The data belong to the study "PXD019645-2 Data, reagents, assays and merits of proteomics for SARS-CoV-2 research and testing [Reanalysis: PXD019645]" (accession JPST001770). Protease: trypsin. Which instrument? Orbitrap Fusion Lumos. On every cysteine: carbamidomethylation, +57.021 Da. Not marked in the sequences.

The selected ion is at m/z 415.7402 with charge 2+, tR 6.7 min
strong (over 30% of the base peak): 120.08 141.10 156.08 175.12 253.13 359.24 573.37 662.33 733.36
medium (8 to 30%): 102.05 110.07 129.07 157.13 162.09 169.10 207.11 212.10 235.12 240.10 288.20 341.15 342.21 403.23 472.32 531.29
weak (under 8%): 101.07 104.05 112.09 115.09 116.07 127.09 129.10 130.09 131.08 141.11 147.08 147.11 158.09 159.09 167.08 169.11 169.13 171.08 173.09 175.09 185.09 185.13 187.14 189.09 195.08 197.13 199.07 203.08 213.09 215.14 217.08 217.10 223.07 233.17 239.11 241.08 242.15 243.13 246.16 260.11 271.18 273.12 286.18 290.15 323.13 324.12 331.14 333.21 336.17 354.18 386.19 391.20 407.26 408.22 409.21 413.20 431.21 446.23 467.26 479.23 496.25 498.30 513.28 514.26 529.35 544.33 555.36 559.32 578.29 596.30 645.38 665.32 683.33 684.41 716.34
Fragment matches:
175.12  y1
288.20  y2
359.24  y3
472.32  y4
573.37  y5
158.09  y1-NH3
271.18  y2-NH3
342.21  y3-NH3
555.36  y5-H2O
240.10  b2-H2O
241.08  b2-NH3
341.15  b3-H2O
102.05  a1
286.18  internal TLA
101.07  Imm-Q
112.09  Imm-R-NH3
Shortlist:
- EQTLALR 85%
- QETLALR 5%
Formula: C35H63N11O12; Matched intensity: 27%; Bond coverage: 5 of 6; Residues whose order the peaks leave open: E1-Q2